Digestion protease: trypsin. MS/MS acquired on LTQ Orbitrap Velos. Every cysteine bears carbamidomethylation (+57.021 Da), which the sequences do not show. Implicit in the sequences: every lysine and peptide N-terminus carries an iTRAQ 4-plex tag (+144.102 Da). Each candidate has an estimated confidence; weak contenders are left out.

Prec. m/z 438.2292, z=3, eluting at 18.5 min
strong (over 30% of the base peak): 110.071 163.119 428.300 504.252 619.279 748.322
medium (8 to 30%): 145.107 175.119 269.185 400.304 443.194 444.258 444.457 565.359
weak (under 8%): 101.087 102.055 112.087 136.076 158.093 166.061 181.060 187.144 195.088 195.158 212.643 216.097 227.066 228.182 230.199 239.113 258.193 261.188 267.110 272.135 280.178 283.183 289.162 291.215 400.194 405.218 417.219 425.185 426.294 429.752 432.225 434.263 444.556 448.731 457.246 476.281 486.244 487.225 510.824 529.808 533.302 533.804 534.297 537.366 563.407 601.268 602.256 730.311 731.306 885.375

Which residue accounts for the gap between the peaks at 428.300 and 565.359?
The residue matching the gap of 137.059 is histidine (H), residue mass 137.059.

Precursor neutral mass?
Applying (m/z − 1.00728) × 3 yields 1311.666 Da.

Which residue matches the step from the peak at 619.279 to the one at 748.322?
That is a gap of 129.043, so it matches glutamate (E) (residue mass 129.043).

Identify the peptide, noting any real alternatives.
LGIHEDSQNR
Confidence in the match: secure, 99%

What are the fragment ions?
102.055,Imm-E
110.071,Imm-H
112.087,Imm-R-NH3
145.107,cleaved tag
158.093,y1-NH3
175.119,y1
216.097,int(SQ)
230.199,a1
239.113,int(HE-CO)
258.193,b1
267.110,int(HE)
272.135,y2-NH3
283.183,b4++
289.162,y2
400.194,y3-NH3
400.304,a3
405.218,b6++
417.219,y3
428.300,b3
432.225,p-H2O+++
443.194,y7++
448.731,b7++
486.244,y4-H2O
487.225,y4-NH3
504.252,y4
537.366,a4
565.359,b4
601.268,y5-H2O
602.256,y5-NH3
619.279,y5
730.311,y6-H2O
748.322,y6
885.375,y7